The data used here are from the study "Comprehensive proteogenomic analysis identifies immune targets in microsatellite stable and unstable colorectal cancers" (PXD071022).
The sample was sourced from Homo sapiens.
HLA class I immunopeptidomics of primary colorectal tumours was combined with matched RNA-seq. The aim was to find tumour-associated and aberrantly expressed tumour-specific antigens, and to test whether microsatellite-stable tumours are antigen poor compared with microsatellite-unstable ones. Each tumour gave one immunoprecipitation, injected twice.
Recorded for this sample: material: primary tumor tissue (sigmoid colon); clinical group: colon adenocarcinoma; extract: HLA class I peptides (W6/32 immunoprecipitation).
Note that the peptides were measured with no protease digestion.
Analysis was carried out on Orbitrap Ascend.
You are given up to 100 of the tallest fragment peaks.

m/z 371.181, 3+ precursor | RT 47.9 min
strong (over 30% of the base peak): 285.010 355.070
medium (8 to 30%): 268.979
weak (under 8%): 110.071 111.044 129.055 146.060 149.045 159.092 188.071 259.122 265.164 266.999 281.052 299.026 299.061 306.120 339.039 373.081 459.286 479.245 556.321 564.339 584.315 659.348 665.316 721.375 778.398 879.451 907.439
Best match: GEHGQRIEW
Estimated confidence: 90%
Chemical formula: C48H70N16O15
Backbone bonds with an ion: 3 of 8
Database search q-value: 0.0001
Order not fixed by the main ion series: G1-R6
Matched peaks:
110.07	H immonium
159.09	W immonium
306.12	b3-H2O
665.32	b6
778.40	b7
907.44	b8